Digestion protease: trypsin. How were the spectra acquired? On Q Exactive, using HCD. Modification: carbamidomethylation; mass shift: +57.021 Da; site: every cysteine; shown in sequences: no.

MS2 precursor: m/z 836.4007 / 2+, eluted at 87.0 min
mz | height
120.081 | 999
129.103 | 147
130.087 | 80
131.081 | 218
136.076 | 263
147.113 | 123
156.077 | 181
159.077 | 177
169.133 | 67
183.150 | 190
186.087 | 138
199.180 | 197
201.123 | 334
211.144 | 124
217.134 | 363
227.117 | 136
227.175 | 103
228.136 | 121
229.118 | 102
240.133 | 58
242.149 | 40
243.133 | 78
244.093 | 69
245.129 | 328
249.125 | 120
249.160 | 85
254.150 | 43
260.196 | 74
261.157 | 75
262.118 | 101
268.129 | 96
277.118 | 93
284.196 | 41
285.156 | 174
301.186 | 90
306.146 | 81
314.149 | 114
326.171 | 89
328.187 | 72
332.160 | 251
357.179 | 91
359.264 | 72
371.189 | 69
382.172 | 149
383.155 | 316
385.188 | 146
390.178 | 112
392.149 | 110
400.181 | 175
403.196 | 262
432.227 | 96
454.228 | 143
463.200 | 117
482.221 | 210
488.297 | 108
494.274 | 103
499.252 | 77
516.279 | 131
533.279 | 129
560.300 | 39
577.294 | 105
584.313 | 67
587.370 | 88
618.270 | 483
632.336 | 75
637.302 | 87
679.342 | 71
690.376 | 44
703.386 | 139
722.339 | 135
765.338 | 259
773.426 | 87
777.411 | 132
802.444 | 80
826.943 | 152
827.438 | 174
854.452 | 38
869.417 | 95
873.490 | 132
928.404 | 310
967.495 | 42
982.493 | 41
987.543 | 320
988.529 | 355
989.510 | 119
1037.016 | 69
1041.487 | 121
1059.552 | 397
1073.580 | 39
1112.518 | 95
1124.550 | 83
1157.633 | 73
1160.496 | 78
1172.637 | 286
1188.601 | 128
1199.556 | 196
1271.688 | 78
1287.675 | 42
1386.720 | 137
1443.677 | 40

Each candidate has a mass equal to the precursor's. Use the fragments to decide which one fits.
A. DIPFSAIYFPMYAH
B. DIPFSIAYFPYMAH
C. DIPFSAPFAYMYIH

A (DIPFSAIYFPMYAH). b and y ions matched to peaks: 13 for A, 11 for B and 9 for C.

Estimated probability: 0.99
Peak labels:
imm(F) 120.081
imm(Y) 136.076
y1 156.077
a2 201.123
y2 227.117
b2 229.118
int(FSA) 306.146
int(PFS-H2O) 314.149
b3 326.171
int(PFS) 332.160
y3 390.178
int(PFSA) 403.196
int(PMYA) 463.200
int(PFSAI) 516.279
y5 618.270
int(PFSAIY) 679.342
y12^2+ 722.339
y6 765.338
y7 928.404
y8 1041.487
y9 1112.518
y10 1199.556
y12 1443.677